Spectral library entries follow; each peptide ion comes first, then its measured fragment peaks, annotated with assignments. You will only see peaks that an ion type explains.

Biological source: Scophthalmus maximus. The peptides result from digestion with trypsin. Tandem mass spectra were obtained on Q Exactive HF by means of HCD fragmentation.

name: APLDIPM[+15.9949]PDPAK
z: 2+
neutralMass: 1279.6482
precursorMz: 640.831
peakList:
  - [129.102, 451, "y1-H2O+"]
  - [130.087, 186, "y1-NH3+"]
  - [141.102, 338, "a2+"]
  - [147.113, 473, "y1+"]
  - [169.097, 366, "b2+"]
  - [218.151, 198, "y2+"]
  - [315.203, 370, "y3+"]
  - [326.172, 310, "int PLD"]
  - [397.209, 376, "b4+"]
  - [457.176, 139, "int PM[+15.9949]PD"]
  - [482.301, 208, "a5+"]
  - [510.291, 177, "b5+"]
  - [527.285, 137, "y5+"]
  - [605.322, 344, "y11++"]
  - [631.838, 120, "parent-H2O++"]
  - [707.373, 354, "y7-CH4SO+"]
  - [771.373, 999, "y7+"]
  - [884.459, 168, "y8+"]
  - [935.484, 161, "y9-CH4SO+"]
  - [999.476, 311, "y9+"]
  - [1048.573, 152, "y10-CH4SO+"]
  - [1112.570, 259, "y10+"]
Conf.: 0.99

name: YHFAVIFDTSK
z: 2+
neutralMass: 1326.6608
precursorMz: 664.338
peakList:
  - [110.071, 309, "immonium H"]
  - [120.081, 240, "immonium F"]
  - [129.102, 348, "y1-H2O+"]
  - [136.076, 459, "immonium Y"]
  - [147.113, 279, "y1+"]
  - [273.134, 214, "a2+"]
  - [301.130, 999, "b2+"]
  - [335.193, 129, "y3+"]
  - [448.197, 266, "b3+"]
  - [582.806, 381, "y10++"]
  - [597.288, 160, "y5+"]
  - [655.333, 123, "parent-H2O++"]
  - [710.375, 167, "y6+"]
  - [809.438, 120, "y7+"]
  - [880.479, 384, "y8+"]
  - [1027.546, 810, "y9+"]
Conf.: 0.99

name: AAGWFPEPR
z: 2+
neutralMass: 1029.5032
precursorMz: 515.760
peakList:
  - [115.087, 264, "a2+"]
  - [120.081, 177, "immonium F"]
  - [143.082, 220, "b2+"]
  - [159.092, 490, "immonium W"]
  - [175.119, 92, "y1+"]
  - [200.103, 100, "b3+"]
  - [272.172, 433, "y2+"]
  - [358.188, 259, "a4+"]
  - [386.182, 116, "b4+"]
  - [498.267, 999, "y4+"]
  - [645.335, 887, "y5+"]
  - [831.418, 88, "y6+"]
  - [888.436, 350, "y7+"]
Conf.: 0.99